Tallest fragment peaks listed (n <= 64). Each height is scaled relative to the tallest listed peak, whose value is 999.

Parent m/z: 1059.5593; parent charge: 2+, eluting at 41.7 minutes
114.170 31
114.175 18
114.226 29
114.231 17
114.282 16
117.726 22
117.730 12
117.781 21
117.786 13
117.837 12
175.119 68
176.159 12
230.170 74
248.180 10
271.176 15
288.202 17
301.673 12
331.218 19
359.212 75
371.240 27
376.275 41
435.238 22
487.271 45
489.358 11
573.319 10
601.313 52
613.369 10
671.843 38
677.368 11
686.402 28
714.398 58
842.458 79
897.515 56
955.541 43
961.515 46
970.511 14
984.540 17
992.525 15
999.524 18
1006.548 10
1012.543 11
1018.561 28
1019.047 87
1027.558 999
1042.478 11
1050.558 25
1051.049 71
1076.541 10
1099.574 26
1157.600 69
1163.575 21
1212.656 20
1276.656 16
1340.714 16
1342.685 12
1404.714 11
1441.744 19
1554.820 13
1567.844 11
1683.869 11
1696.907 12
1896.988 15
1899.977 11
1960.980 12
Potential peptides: {"[+229.1629]-EQNLQLSDNAVLEM[+15.9949]IR": "99%"}
PTMs: a TMT 6/10/11-plex tag on the N-terminus and oxidation on M14
Formula: C86[13C]4H153N24[15N]O31S
Precursor mass error: +2.4 ppm
Cleavages seen: 14 of 15
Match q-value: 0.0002
Species: Oceanidesulfovibrio marinus
Neutral mass: 2117.104 Da
Peaks accounted for:
114.170 31 unassigned
114.175 18 unassigned
114.226 29 unassigned
114.231 17 unassigned
114.282 16 unassigned
117.726 22 unassigned
117.730 12 unassigned
117.781 21 unassigned
117.786 13 unassigned
117.837 12 unassigned
175.119 68 y1
176.159 12 unassigned
230.170 74 tag ion
248.180 10 unassigned
271.176 15 y2-NH3
288.202 17 y2
301.673 12 unassigned
331.218 19 a1
359.212 75 b1
371.240 27 y3-CH4SO
376.275 41 unassigned
435.238 22 y3
487.271 45 b2
489.358 11 unassigned
573.319 10 a3
601.313 52 b3
613.369 10 y5-CH4SO
671.843 38 unassigned
677.368 11 y5
686.402 28 a4
714.398 58 b4
842.458 79 b5
897.515 56 y8-CH4SO
955.541 43 b6
961.515 46 y8
970.511 14 unassigned
984.540 17 unassigned
992.525 15 unassigned
999.524 18 unassigned
1006.548 10 unassigned
1012.543 11 y9-CH4SO
1018.561 28 unassigned
1019.047 87 unassigned
1027.558 999 precursor-CH4SO++
1042.478 11 unassigned
1050.558 25 precursor-H2O++
1051.049 71 precursor-NH3++
1076.541 10 y9
1099.574 26 y10-CH4SO
1157.600 69 b8
1163.575 21 y10
1212.656 20 y11-CH4SO
1276.656 16 y11
1340.714 16 y12-CH4SO
1342.685 12 b10
1404.714 11 y12
1441.744 19 b11
1554.820 13 b12
1567.844 11 y14-CH4SO
1683.869 11 b13
1696.907 12 unassigned
1896.988 15 unassigned
1899.977 11 unassigned
1960.980 12 unassigned

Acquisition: Sample origin: Oceanidesulfovibrio marinus. Conditions of this sample: run type: fraction series; strain: CS1; material: cells. The sample was digested using trypsin. MS/MS on Q Exactive Plus, fragmentation by HCD.